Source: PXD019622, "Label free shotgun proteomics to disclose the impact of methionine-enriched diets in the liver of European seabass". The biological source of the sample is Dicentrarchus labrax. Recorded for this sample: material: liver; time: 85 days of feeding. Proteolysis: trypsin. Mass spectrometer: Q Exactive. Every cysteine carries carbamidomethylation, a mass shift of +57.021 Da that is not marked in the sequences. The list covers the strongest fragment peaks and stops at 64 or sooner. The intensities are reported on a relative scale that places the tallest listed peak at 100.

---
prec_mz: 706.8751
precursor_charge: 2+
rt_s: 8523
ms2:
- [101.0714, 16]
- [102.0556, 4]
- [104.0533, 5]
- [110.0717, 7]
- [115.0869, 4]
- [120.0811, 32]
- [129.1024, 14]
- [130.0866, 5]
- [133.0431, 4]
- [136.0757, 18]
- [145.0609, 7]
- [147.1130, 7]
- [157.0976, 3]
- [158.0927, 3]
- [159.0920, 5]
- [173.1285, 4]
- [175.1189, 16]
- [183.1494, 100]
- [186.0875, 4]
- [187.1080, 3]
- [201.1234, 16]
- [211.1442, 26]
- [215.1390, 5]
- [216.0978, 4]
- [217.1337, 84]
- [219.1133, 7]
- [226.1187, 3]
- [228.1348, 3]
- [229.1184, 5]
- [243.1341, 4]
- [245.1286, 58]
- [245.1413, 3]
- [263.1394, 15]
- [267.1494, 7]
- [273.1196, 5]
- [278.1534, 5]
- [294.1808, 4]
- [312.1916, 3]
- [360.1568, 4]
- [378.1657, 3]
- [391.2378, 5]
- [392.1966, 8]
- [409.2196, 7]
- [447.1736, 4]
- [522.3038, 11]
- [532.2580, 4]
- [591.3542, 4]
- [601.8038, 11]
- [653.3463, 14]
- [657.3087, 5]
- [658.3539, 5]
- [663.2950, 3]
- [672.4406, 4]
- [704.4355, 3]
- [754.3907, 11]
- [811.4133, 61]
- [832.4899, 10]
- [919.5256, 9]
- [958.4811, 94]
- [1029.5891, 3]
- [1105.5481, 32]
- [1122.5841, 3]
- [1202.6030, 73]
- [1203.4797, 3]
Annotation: y_1+ +R at 175.12 | y_3+ +AY at 409.22 | y_4+ +L at 522.30 | y_5+ +M at 653.35 | y_6+ +T at 754.39 | y_7+ +G at 811.41 | y_8+ +F at 958.48 | y_9+ +F at 1105.55 | y_10+ +P at 1202.60 | y_10++ at 601.80 | y_11++ +I at 658.35 | b_2+ +PI at 211.14 | y_1-NH3+ at 158.09 | y_3-NH3+ at 392.20 | a_2+ at 183.15 | internal PF-CO at 217.13 | internal PF at 245.13 | imm. M at 104.05 | imm. F at 120.08 | imm. Y at 136.08
Peptide: PIPFFGTMLAYR
Est. probability: 99%
Mods: none; Molecular formula: C69H101N15O15S; Bond coverage: 10 of 11; Observed mass: 1411.736 Da